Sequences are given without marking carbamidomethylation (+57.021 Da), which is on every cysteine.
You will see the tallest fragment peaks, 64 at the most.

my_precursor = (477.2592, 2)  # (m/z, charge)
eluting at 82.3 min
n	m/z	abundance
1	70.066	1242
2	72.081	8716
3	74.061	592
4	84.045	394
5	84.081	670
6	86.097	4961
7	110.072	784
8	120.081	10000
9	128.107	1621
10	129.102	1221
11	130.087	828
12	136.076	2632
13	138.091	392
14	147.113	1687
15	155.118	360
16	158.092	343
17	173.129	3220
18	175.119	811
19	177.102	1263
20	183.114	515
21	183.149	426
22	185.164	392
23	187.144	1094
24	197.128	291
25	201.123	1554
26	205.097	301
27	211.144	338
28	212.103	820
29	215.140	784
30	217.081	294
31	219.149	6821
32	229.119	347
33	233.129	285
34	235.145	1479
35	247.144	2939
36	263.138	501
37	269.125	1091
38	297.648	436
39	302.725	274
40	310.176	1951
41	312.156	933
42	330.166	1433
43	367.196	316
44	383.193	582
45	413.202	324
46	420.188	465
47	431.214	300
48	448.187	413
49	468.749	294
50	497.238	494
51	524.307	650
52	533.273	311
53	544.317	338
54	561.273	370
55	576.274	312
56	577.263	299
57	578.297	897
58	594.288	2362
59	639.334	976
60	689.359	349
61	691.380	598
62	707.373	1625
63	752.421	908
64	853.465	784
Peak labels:
y1: 147.113
y2: 310.176
y3: 367.196
y5: 594.288
y5++: 297.648
y6: 707.373
b2: 247.144
y1-H2O: 129.102
y1-NH3: 130.087
y5-NH3: 577.263
a2: 219.149
parent-NH3++: 468.749
Imm-P: 70.066
Imm-V: 72.081
Imm-K-NH3: 84.081
Imm-L/I: 86.097
Imm-F: 120.081
Imm-Y: 136.076
Likeliest peptide: FVLP(+15.99)NGYK
Probability: 35%
Other possibilities: none of these (confidence 65%)

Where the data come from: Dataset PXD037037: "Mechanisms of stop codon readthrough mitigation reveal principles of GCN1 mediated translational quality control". Species in the dataset: Caenorhabditis elegans and Homo sapiens. Enzyme: trypsin. Instrument: Q Exactive HF (fragmentation by HCD).